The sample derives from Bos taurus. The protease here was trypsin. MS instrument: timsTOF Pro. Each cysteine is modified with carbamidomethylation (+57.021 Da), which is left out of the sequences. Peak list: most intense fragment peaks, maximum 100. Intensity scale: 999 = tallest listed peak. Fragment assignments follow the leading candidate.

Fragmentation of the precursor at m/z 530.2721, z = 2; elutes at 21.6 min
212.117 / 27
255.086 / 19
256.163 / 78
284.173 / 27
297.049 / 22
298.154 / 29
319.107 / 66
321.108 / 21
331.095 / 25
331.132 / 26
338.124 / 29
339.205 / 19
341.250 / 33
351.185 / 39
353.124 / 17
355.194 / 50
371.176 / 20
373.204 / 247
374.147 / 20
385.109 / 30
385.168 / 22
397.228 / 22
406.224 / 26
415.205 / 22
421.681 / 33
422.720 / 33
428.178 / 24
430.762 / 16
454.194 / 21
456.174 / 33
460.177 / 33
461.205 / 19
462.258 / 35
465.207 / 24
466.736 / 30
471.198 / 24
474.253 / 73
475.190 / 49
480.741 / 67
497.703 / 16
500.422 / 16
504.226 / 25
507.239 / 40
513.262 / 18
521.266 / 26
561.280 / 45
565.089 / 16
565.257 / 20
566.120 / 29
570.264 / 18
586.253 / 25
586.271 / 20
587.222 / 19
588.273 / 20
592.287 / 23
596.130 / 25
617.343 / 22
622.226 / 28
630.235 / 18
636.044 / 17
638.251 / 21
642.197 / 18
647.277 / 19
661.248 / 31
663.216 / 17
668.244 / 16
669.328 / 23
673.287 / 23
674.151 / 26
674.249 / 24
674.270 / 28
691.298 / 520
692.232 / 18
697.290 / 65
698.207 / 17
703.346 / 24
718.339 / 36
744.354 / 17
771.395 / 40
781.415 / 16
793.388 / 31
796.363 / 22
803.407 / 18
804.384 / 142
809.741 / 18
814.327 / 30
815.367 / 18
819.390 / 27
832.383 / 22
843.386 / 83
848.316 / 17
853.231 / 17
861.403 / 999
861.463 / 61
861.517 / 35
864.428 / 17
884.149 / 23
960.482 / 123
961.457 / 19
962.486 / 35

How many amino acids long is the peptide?
Peptide length = 10 residues.

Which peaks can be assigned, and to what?
373.20: y3 +PEK, 474.25: y4 +T, 691.30: y6 +CG, 804.38: y7 +I, 861.40: y8 +G, 960.48: y9 +V, 480.74: y9^2, 256.16: b3 +VVG, 355.19: y3-18, 513.26: y5-18, 673.29: y6-18, 674.27: y6-17, 843.39: y8-18, 669.33: b7-18, 521.27: p-18^2, 319.11: int CGT, 385.17: int GTPE

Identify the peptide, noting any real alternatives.
VVGICGTPEK (almost certain, 99%)

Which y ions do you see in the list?
y3, y4, y6, y7, y8 and y9.